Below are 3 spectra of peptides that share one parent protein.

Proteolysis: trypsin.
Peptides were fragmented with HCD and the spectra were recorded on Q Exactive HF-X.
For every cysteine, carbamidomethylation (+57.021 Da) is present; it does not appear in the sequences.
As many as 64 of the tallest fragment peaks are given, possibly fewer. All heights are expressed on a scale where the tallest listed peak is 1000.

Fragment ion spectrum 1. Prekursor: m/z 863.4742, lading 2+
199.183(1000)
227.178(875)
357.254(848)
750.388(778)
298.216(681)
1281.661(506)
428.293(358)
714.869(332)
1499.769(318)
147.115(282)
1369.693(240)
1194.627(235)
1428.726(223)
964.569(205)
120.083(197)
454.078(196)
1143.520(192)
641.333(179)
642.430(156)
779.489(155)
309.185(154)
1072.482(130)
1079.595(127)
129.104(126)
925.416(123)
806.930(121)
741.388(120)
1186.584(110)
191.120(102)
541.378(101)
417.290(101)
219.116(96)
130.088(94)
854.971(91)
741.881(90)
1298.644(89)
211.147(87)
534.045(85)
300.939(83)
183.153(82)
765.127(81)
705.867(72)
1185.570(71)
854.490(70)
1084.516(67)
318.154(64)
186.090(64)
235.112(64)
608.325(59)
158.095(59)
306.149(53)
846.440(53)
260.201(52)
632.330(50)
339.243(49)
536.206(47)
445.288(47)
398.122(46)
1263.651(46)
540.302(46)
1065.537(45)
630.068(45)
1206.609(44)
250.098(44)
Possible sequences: {"LIAFSDDGQHTLAPIK": "99%"}
Peaks accounted for:
| m/z | ion |
|---|---|
| 120.083 | imm(F) |
| 129.104 | y1-18 |
| 130.088 | y1-17 |
| 147.115 | y1 |
| 158.095 | int GQ-28 |
| 183.153 | int PI-28 |
| 186.090 | int GQ |
| 191.120 | int AF-28 |
| 199.183 | a2 |
| 211.147 | int PI |
| 219.116 | int AF |
| 227.178 | b2 |
| 235.112 | int FS |
| 260.201 | y2 |
| 298.216 | b3 |
| 306.149 | int AFS |
| 339.243 | y3-18 |
| 357.254 | y3 |
| 417.290 | a4 |
| 428.293 | y4 |
| 445.288 | b4 |
| 540.302 | y10^2 |
| 541.378 | y5 |
| 632.330 | y12-18^2 |
| 641.333 | y12^2 |
| 642.430 | y6 |
| 705.867 | y13-18^2 |
| 714.869 | y13^2 |
| 741.388 | y14-18^2 |
| 741.881 | y14-17^2 |
| 750.388 | y14^2 |
| 779.489 | y7 |
| 806.930 | y15^2 |
| 964.569 | y9 |
| 1079.595 | y10 |
| 1084.516 | b10 |
| 1185.570 | b11 |
| 1194.627 | y11 |
| 1263.651 | y12-18 |
| 1281.661 | y12 |
| 1298.644 | b12 |
| 1369.693 | b13 |
| 1428.726 | y13 |
| 1499.769 | y14 |

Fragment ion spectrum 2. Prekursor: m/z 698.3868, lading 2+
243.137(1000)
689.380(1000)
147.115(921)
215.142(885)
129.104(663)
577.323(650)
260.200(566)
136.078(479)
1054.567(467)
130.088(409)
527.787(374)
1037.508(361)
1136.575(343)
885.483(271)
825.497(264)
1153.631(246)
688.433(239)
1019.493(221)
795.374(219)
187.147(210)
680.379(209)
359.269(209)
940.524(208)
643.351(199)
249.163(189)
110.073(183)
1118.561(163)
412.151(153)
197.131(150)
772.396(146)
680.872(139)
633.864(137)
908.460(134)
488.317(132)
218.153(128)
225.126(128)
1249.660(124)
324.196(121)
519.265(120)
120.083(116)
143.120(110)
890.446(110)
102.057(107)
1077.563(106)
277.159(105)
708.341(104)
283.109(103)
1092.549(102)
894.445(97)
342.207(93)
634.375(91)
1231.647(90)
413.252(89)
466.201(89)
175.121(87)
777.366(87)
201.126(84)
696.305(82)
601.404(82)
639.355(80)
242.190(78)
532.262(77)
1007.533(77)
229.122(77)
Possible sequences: {"ELVNDHSIEVLK": "99%"}
Peaks accounted for:
| m/z | ion |
|---|---|
| 102.057 | a1 |
| 110.073 | imm(H) |
| 129.104 | y1-18 |
| 130.088 | y1-17 |
| 147.115 | y1 |
| 201.126 | int SI |
| 215.142 | a2 |
| 225.126 | b2-18 |
| 229.122 | int EV |
| 242.190 | y2-18 |
| 243.137 | b2 |
| 260.200 | y2 |
| 324.196 | b3-18 |
| 342.207 | b3 |
| 359.269 | y3 |
| 413.252 | y7^2 |
| 488.317 | y4 |
| 527.787 | y9^2 |
| 577.323 | y10^2 |
| 601.404 | y5 |
| 633.864 | y11^2 |
| 688.433 | y6 |
| 689.380 | precursor-18^2 |
| 708.341 | b6 |
| 777.366 | b7-18 |
| 795.374 | b7 |
| 825.497 | y7 |
| 890.446 | b8-18 |
| 908.460 | b8 |
| 940.524 | y8 |
| 1019.493 | b9-18 |
| 1037.508 | b9 |
| 1054.567 | y9 |
| 1118.561 | b10-18 |
| 1136.575 | b10 |
| 1153.631 | y10 |
| 1231.647 | b11-18 |
| 1249.660 | b11 |

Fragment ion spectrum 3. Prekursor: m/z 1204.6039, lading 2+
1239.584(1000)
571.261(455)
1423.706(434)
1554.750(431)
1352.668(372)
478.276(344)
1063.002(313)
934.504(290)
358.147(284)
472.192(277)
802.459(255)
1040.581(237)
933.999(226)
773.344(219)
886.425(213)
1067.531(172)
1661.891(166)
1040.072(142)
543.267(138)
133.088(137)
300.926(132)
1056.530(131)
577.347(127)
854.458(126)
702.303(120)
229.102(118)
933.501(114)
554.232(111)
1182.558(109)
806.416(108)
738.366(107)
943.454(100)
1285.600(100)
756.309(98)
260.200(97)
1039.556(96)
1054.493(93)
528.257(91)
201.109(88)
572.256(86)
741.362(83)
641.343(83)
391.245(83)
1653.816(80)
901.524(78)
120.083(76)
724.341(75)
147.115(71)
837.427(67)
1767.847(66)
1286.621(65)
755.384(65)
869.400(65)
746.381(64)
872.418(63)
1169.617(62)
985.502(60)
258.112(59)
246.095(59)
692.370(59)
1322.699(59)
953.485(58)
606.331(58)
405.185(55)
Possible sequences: {"LGIPMENVMAIGDNFNDVSMLK": "99%"}
Peaks accounted for:
| m/z | ion |
|---|---|
| 120.083 | imm(F) |
| 147.115 | y1 |
| 201.109 | int PM-28 |
| 229.102 | int PM |
| 260.200 | y2 |
| 358.147 | int PME |
| 391.245 | y3 |
| 472.192 | int PMEN |
| 478.276 | y4 |
| 571.261 | int PMENV |
| 577.347 | y5 |
| 641.343 | b6 |
| 692.370 | y6 |
| 702.303 | int PMENVM |
| 738.366 | b7-17 |
| 755.384 | b7 |
| 806.416 | y7 |
| 837.427 | b8-17 |
| 854.458 | b8 |
| 953.485 | y8 |
| 985.502 | b9 |
| 1054.493 | y19-17^2 |
| 1056.530 | b10 |
| 1063.002 | y19^2 |
| 1067.531 | y9 |
| 1169.617 | b11 |
| 1182.558 | y10 |
| 1239.584 | y11 |
| 1352.668 | y12 |
| 1423.706 | y13 |
| 1554.750 | y14 |
| 1653.816 | y15 |
| 1767.847 | y16 |

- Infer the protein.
  Cof-type HAD-IIB family hydrolase (RAK27_02875, A0AAW9JQ36, Carnobacterium maltaromaticum).

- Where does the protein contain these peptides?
  ELVNDHSIEVLK (159-170), LIAFSDDGQHTLAPIK (171-186), LGIPMENVMAIGDNFNDVSMLK (225-246).

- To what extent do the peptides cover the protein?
  covered=50; length=289 residues; coverage=17%